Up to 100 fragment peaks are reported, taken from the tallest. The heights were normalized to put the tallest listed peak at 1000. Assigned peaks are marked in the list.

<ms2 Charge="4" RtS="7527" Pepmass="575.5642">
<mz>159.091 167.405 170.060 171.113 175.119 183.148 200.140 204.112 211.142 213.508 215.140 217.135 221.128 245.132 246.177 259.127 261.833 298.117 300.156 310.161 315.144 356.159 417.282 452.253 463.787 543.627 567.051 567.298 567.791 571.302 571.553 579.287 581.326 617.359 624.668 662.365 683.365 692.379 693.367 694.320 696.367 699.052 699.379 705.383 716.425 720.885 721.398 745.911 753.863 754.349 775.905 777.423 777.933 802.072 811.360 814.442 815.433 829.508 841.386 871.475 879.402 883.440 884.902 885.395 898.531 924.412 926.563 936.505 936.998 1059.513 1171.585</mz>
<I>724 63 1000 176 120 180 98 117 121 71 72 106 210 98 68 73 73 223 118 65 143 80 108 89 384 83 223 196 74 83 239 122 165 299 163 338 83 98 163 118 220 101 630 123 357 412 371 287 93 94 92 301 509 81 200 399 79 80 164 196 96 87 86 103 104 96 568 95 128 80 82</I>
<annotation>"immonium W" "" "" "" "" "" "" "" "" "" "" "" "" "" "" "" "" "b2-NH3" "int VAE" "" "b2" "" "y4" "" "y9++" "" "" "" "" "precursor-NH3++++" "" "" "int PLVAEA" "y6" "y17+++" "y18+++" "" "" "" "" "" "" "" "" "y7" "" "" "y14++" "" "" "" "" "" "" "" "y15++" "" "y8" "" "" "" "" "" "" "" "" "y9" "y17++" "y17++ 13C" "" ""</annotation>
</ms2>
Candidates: {"WQIMIHGESYKPLVAEAAKK": "90%"}
Monoisotopic mass: 2298.2195 Da; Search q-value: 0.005; Protein match: Adenylyl-sulfate reductase subunit alpha (aprA, A0A9E4N5I0); Precursor neutral mass: 2298.228 Da; Order not shown by the fragments: W1-Q2, M4-I5, G7-K11, A15-E16, A17-K20

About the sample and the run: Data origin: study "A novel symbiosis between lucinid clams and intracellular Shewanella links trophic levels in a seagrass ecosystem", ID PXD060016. Sample conditions: organism: Loripes orbiculatus with symbionts (Candidatus Thiodiazotropha taylori, Shewanella sp.); material: gill tissue; setting: intertidal seagrass sediment. The enzyme used for digestion was trypsin. These are HCD spectra acquired on Q Exactive HF.